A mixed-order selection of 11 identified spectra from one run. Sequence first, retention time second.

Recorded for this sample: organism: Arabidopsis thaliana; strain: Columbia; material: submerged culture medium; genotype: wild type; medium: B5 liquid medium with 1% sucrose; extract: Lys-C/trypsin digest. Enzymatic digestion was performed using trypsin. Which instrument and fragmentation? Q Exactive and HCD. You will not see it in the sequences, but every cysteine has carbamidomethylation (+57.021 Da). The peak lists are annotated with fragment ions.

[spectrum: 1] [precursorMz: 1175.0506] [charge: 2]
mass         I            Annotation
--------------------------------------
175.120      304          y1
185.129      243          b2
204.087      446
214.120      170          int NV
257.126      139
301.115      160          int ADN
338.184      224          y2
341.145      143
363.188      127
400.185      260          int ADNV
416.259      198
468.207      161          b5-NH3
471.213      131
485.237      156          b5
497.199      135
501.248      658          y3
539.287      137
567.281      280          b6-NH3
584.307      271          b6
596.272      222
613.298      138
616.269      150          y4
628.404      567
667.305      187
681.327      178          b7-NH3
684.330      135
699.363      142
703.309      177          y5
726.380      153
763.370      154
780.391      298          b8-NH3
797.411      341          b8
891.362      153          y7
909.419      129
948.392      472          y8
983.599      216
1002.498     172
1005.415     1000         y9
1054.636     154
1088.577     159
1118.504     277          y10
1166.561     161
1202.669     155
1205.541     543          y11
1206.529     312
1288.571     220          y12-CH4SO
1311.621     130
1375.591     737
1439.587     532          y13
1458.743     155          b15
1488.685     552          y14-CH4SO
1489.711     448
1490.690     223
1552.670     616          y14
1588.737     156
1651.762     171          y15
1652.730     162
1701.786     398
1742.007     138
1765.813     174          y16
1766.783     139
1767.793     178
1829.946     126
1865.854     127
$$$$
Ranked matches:
1. AIADNVNVLSM[+15.9949]SLGGGMSDYYR - 99%
Elution time: 67.5 minutes

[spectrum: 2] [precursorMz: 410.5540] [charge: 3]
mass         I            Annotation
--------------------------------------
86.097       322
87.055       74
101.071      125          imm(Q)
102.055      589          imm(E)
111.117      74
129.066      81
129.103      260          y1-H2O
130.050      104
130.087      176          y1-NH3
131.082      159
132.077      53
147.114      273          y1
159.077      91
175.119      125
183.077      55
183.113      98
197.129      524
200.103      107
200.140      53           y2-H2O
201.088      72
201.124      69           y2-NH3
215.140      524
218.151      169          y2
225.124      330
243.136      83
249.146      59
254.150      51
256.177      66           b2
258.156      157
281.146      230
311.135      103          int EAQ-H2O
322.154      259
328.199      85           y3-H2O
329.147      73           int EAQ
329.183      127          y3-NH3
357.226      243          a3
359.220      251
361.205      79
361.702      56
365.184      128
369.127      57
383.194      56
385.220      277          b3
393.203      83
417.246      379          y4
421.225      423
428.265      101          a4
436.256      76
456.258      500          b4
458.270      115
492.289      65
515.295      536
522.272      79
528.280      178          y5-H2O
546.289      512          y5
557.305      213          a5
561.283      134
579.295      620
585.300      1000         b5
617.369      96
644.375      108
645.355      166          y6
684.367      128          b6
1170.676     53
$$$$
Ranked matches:
1. RVEAEVEAQAK - 99%
Elution time: 14.1 minutes

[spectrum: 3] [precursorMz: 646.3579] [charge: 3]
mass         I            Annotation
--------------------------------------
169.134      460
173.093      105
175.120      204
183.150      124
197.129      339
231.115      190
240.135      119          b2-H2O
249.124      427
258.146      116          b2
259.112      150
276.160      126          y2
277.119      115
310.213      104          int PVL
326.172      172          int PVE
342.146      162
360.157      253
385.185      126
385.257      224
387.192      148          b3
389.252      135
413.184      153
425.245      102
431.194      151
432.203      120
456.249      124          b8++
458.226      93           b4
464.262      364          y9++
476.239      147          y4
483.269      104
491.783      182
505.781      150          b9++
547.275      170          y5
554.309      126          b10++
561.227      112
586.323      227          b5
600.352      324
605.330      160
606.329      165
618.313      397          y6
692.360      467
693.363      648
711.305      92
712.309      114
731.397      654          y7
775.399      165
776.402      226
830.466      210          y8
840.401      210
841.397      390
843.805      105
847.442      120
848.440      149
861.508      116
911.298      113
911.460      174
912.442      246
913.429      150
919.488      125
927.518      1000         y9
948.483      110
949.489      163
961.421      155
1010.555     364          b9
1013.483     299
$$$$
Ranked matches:
1. KEEAKPVEVPVLAAAEEK - 99%
Elution time: 35.1 minutes

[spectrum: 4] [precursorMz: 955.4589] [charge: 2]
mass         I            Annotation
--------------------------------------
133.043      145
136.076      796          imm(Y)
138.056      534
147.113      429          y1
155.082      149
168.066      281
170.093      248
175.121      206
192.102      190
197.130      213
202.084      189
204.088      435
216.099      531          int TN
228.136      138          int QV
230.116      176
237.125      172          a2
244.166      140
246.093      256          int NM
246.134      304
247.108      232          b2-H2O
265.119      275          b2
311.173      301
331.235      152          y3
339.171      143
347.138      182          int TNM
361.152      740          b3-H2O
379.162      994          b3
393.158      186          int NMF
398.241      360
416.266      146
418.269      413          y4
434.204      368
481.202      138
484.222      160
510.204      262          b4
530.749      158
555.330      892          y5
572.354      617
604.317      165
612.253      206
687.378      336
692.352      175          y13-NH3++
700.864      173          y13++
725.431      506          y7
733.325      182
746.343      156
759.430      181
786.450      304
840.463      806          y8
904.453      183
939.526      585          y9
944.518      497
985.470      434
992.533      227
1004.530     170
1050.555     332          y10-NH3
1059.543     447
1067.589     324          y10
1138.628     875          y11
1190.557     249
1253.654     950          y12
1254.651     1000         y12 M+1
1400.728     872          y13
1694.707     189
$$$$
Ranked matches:
1. YTNMFDAQVDAVHSALK - 99%
Elution time: 56.1 minutes

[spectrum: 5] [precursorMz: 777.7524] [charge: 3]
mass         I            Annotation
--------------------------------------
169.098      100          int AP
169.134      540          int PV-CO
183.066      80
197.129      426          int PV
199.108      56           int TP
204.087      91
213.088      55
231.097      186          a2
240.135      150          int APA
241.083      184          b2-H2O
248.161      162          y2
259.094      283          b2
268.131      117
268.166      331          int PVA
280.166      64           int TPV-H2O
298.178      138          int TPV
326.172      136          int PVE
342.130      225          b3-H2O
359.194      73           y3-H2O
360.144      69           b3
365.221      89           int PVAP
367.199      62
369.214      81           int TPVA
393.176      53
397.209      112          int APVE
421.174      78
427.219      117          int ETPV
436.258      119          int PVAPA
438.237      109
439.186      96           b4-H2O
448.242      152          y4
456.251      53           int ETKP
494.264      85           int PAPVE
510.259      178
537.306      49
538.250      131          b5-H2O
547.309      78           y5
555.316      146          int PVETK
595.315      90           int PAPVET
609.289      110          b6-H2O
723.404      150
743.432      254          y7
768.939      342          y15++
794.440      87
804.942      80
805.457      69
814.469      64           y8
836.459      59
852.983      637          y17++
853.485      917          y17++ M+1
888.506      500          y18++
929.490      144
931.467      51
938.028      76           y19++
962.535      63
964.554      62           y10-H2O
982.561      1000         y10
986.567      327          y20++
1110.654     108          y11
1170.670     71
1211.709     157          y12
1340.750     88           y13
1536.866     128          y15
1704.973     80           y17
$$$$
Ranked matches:
1. EETPVAPAPVETKPAAPVVAETK - 99%
Elution time: 33.9 minutes

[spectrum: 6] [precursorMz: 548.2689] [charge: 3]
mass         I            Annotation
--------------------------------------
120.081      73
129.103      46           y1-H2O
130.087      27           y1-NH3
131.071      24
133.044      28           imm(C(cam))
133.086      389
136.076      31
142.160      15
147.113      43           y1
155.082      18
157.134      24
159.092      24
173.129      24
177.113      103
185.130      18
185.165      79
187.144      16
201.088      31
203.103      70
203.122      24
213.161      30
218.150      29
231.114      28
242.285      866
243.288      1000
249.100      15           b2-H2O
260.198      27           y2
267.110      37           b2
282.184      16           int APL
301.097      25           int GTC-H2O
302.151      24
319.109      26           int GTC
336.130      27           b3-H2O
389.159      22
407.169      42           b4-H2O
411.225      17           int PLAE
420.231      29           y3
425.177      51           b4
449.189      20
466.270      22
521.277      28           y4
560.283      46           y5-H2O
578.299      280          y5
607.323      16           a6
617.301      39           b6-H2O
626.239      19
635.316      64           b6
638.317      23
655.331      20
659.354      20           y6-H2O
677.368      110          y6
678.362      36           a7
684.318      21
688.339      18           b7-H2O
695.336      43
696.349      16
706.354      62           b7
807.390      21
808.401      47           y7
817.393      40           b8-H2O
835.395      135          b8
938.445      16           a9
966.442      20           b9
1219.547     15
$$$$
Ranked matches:
1. EHSAPLAEMVGTCLK - 99%
Elution time: 43.3 minutes

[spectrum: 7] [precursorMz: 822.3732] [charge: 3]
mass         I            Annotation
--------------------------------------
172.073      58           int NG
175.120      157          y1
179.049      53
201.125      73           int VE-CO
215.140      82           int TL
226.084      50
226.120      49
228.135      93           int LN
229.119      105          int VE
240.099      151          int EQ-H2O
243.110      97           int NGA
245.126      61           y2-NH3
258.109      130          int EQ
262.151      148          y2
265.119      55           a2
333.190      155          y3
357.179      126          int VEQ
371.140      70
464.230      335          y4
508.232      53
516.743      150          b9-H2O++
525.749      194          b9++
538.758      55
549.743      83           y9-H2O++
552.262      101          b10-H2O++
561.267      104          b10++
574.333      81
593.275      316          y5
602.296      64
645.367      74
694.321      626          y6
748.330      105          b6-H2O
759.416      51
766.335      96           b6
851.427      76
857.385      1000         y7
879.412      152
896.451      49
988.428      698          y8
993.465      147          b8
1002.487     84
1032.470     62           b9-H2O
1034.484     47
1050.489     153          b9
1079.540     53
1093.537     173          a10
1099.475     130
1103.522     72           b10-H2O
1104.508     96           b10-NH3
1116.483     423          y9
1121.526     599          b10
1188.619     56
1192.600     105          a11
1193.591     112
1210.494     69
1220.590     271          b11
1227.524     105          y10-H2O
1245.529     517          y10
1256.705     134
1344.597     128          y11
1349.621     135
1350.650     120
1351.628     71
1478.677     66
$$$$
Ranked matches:
1. EYRDTTLNGAVEQMYTEMASR - 99%
Elution time: 66.3 minutes

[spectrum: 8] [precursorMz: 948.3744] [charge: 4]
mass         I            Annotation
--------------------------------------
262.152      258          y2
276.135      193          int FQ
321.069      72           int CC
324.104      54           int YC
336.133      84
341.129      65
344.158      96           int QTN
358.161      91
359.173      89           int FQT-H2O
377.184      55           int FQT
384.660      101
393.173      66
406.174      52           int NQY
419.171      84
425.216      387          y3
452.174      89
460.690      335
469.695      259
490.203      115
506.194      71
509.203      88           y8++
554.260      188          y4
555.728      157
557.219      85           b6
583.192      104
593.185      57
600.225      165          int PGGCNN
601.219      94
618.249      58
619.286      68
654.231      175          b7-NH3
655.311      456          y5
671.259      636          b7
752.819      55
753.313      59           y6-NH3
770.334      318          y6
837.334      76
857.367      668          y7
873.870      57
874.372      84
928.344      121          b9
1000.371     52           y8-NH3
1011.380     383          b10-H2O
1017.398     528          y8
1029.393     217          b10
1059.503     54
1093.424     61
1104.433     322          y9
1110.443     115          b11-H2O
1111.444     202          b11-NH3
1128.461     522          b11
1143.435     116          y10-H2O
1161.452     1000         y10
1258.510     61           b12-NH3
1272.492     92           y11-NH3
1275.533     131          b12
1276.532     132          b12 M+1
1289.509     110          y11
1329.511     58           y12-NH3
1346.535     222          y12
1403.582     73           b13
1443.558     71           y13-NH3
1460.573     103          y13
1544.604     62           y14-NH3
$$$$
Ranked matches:
1. APGGCNNPCTVFQTNQYCCTNGQGSCSDTEYSR - 99%
Elution time: 41.9 minutes

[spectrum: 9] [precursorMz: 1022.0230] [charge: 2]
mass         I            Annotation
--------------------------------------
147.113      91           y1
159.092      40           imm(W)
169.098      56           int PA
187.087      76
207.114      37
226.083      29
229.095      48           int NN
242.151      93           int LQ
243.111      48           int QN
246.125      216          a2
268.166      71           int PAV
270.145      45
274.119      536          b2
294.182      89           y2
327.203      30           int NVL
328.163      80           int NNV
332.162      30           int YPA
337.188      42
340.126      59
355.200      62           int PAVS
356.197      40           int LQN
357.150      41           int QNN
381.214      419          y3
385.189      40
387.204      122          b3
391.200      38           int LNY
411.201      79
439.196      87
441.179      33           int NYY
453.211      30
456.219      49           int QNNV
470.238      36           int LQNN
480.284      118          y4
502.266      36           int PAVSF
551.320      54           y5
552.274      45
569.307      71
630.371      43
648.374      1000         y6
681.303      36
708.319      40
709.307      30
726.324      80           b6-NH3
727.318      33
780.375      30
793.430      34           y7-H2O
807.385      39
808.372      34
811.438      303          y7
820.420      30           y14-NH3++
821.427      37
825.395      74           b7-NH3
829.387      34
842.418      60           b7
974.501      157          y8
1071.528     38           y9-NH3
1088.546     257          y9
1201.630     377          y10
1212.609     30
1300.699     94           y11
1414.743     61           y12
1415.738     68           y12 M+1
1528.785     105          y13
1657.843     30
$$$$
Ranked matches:
1. SWLQNNVLNYYPAVSFK - 99%
Elution time: 71.1 minutes

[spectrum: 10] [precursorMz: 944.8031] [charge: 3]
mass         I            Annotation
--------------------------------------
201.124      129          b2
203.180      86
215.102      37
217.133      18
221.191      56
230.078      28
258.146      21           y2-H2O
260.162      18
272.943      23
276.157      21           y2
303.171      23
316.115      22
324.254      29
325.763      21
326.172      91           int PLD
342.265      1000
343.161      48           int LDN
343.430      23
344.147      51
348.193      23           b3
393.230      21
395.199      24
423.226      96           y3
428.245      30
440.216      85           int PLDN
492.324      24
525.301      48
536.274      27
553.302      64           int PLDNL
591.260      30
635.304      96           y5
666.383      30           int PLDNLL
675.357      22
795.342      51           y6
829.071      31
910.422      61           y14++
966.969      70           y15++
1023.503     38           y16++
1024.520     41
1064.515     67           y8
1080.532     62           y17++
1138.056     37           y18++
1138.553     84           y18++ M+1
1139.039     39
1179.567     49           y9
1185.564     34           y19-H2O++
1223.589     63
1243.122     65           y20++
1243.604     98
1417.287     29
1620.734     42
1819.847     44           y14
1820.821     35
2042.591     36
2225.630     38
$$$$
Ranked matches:
1. SLFPLDNLLSLNYYDRICPDFEK - 99%
Elution time: 85.2 minutes

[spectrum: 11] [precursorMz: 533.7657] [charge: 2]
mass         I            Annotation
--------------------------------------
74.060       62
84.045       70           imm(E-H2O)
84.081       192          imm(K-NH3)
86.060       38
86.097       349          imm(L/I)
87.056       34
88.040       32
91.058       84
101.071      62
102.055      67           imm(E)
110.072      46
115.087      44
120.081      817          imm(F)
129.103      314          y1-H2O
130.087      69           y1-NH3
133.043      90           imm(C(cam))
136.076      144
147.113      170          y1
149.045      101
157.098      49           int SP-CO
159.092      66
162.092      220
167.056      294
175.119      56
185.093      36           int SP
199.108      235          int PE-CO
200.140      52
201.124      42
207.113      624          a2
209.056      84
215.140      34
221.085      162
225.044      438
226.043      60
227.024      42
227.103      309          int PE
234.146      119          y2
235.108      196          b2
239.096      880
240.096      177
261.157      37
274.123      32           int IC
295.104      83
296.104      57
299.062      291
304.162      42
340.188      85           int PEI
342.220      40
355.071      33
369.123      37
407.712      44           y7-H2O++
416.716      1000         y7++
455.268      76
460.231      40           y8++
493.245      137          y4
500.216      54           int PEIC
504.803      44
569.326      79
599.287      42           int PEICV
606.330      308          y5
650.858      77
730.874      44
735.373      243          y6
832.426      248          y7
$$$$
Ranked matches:
1. FSPEICVSK - 98%
Elution time: 31.8 minutes